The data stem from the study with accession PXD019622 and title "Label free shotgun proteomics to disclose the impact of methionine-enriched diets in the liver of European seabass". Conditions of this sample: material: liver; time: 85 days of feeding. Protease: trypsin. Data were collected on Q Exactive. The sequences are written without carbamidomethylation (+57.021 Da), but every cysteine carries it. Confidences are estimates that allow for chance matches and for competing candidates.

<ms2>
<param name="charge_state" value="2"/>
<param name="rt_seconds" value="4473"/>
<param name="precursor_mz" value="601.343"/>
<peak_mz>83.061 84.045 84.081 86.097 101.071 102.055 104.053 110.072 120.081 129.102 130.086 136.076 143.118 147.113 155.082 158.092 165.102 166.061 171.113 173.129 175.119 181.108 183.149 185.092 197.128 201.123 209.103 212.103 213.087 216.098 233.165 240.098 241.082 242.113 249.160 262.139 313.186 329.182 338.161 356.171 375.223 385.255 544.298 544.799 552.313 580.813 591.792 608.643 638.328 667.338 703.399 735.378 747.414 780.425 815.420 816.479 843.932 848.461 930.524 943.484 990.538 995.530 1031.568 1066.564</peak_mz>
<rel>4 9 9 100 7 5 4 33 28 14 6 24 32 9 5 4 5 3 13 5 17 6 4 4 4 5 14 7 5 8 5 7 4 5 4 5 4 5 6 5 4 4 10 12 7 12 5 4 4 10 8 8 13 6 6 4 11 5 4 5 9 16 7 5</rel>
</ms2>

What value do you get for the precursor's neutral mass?
Taking the proton mass 1.00728 off the m/z and then multiplying by 2 gives 1200.671 Da.

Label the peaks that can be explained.
  86.097 immonium L/I
  143.118 a2
  129.102 y1-H2O
  171.113 b2
  147.113 y1
  84.081 immonium K-NH3
  703.399 y6
  1031.568 y9
  130.086 y1-NH3
  329.182 int(TNI)
  262.139 y2
  816.479 y7
  930.524 y8
  375.223 y3

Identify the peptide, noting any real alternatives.
AVTNINTLLDK
ID confidence: almost certain

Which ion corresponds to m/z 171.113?
Ion b2 is the peak at m/z 171.113: the first 2 residues (AV), charge 1+.

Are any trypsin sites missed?
Count: 0.

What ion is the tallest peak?
The identity of the m/z 86.097 peak is immonium L/I: the immonium ion of leucine or isoleucine.

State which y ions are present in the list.
y1, y2, y3, y6, y7, y8 and y9.